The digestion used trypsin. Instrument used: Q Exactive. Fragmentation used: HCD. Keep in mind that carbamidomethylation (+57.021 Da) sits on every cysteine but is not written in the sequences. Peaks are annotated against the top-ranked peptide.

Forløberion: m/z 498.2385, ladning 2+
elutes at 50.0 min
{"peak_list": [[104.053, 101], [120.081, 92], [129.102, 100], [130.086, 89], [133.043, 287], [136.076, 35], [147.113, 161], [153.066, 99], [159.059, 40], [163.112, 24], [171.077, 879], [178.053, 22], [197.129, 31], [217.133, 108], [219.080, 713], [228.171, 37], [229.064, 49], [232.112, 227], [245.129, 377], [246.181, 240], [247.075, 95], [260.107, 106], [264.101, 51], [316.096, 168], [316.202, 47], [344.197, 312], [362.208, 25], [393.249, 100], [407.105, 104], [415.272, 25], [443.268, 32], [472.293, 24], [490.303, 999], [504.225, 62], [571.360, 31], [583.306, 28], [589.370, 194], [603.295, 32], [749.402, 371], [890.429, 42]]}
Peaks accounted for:
| m/z | ion |
|---|---|
| 147.11 | y1+ |
| 246.18 | y2+ |
| 393.25 | y3+ |
| 490.30 | y4+ |
| 589.37 | y5+ |
| 749.40 | y6+ |
| 247.08 | b2+ |
| 407.11 | b3+ |
| 129.10 | y1-H2O+ |
| 130.09 | y1-NH3+ |
| 228.17 | y2-H2O+ |
| 472.29 | y4-H2O+ |
| 229.06 | b2-H2O+ |
| 219.08 | a2+ |
| 197.13 | int VP |
| 217.13 | int PF-CO |
| 232.11 | int CV-CO |
| 245.13 | int PF |
| 260.11 | int CV |
| 344.20 | int VPF |
| 443.27 | int VPFV |
| 504.23 | int CVPF |
| 104.05 | imm M |
| 120.08 | imm F |
| 133.04 | imm C(cam) |
Suggested sequence: DMCVPFVK 99%
Formula: C44H70N10O12S2; Precursor error: +0.8 ppm; Matched intensity: 76%; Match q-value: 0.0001; Precursor neutral mass: 994.462 Da; Order taken from the database: D1-M2